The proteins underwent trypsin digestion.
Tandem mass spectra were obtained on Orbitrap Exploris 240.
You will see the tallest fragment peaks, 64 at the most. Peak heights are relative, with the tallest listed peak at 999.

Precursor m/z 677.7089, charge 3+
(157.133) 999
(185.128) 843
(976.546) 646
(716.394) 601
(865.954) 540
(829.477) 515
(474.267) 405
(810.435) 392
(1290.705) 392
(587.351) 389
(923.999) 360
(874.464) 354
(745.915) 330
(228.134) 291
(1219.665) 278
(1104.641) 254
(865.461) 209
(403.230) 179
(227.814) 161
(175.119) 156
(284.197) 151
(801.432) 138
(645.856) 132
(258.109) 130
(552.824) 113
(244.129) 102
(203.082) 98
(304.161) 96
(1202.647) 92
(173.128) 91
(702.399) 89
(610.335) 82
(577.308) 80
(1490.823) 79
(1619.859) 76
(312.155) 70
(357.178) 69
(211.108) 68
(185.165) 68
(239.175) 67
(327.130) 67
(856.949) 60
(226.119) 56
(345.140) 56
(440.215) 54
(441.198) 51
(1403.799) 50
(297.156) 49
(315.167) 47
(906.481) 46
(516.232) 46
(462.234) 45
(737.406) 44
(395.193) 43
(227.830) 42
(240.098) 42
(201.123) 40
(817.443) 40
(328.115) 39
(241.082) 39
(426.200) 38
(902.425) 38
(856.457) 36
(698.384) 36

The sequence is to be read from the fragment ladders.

The precursor ion at m/z 677.7089 carries charge 3+, so its neutral mass is 2030.105 Da.

The y ladder begins at 19.018 (water plus a proton) and is read from the C-terminus:
y1 175.119: +156.101 = R
y2 304.161: +129.042 = E
y3 403.230: +99.069 = V
y4 474.267: +71.037 = A
y5 587.351: +113.084 = L/I
y6 716.394: +129.043 = E
y7 829.477: +113.083 = L/I
y8 976.546: +147.069 = F
y9 1104.641: +128.095 = K
y10 1219.665: +115.024 = D
y11 1290.705: +71.040 = A
y12 1403.799: +113.094 = L/I
y13 1490.823: +87.024 = S
y14 1619.859: +129.036 = E
What is left from the last y ion to MH+: 411.25 = a stretch of undetermined residues

The b ions, taken from the N-terminus, build up from a proton (1.007):
b2 185.128: +184.121 = a gap that fits A + L/I (order open)
b3 284.197: +99.069 = V
b(n) 1202.647: +918.450 = a stretch of undetermined residues

The complement of y 1619.859 lies 128.06 from b 284.197: Q

What the steps support is [gap 184.121]VQESLADKFLELAVER; they leave the rest open. Each L may be isoleucine.

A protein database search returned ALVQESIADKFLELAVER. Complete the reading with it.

AL weighs 184.121, for the gap of 184.121.
Its calculated mass is 2030.105 Da, and the precursor gives 2030.105.

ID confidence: 99%
Fragment matches: a2 at 157.133 | int(SI-CO) at 173.128 | y1 at 175.119 | b2 at 185.128 | int(SI) at 201.123 | int(VQ) at 228.134 | int(QE-H2O) at 240.098 | int(DK) at 244.129 | int(QE) at 258.109 | b3 at 284.197 | y2 at 304.161 | int(ADK) at 315.167 | int(QES-H2O) at 327.130 | int(QES) at 345.140 | int(VQE) at 357.178 | y3 at 403.230 | int(ADKF) at 462.234 | y4 at 474.267 | y9^2+ at 552.824 | y5 at 587.351 | y10^2+ at 610.335 | y11^2+ at 645.856 | y6-H2O at 698.384 | y12^2+ at 702.399 | y6 at 716.394 | y13-NH3^2+ at 737.406 | y13^2+ at 745.915 | y14-H2O^2+ at 801.432 | y14^2+ at 810.435 | y7 at 829.477 | y15-H2O^2+ at 865.461 | y15-NH3^2+ at 865.954 | y15^2+ at 874.464 | y16^2+ at 923.999 | y8 at 976.546 | y9 at 1104.641 | b11 at 1202.647 | y10 at 1219.665 | y11 at 1290.705 | y12 at 1403.799 | y13 at 1490.823 | y14 at 1619.859